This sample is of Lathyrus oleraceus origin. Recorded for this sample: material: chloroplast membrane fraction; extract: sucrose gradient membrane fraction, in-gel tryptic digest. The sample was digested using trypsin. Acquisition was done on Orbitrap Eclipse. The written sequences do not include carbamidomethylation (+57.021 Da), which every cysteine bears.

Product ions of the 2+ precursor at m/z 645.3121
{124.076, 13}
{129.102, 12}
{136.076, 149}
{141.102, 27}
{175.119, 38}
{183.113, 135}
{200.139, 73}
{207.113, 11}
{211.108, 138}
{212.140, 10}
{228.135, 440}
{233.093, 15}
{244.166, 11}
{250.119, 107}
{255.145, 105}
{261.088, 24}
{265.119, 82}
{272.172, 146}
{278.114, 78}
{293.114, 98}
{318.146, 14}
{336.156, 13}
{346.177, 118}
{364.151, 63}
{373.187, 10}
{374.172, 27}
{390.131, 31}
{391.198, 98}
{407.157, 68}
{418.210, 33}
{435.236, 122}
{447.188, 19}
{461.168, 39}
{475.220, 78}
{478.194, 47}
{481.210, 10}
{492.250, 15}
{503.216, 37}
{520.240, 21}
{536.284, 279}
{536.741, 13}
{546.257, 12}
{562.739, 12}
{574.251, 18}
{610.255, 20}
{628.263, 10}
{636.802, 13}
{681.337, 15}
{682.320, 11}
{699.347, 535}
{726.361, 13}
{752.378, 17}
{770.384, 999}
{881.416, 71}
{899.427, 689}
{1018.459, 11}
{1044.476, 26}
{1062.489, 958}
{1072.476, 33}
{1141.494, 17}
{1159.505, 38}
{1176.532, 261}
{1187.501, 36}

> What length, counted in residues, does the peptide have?
Peptide length = 10 residues.

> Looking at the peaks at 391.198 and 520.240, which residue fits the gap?
Here the gap is 129.042, a match for glutamate (E) with its residue mass of 129.043.

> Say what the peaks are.
y1	175.119
y2	272.172
y3	435.236
y4	536.284
y5	699.347
y6	770.384
y7	899.427
y8	1062.489
y9	1176.532
b2	228.135
b3	391.198
b4	520.240
b8	1018.459
y2-NH3	255.145
y3-NH3	418.210
y5-H2O	681.337
y5-NH3	682.320
y6-H2O	752.378
y7-H2O	881.416
y8-H2O	1044.476
y9-NH3	1159.505
b2-NH3	211.108
b3-H2O	373.187
b3-NH3	374.172
b4-NH3	503.216
b5-NH3	574.251
a2	200.139
parent-NH3^2+	636.802
int(NY-CO)	250.119
int(YT)	265.119
int(NY)	278.114
int(YE)	293.114
int(AYT-H2O)	318.146
int(AYT)	336.156
int(YEA)	364.151
int(NYE)	407.157
int(NYEA)	478.194
immonium Y	136.076

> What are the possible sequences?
{"INYEAYTYPR": "highly likely", "LNYEAYTYPR": "less likely"}

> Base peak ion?
At m/z 770.384 the ion is y6, which denotes the last 6 residues (AYTYPR), charge 1+.

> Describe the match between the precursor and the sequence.
A theoretical m/z of 645.3117 puts the error at +0.7 ppm.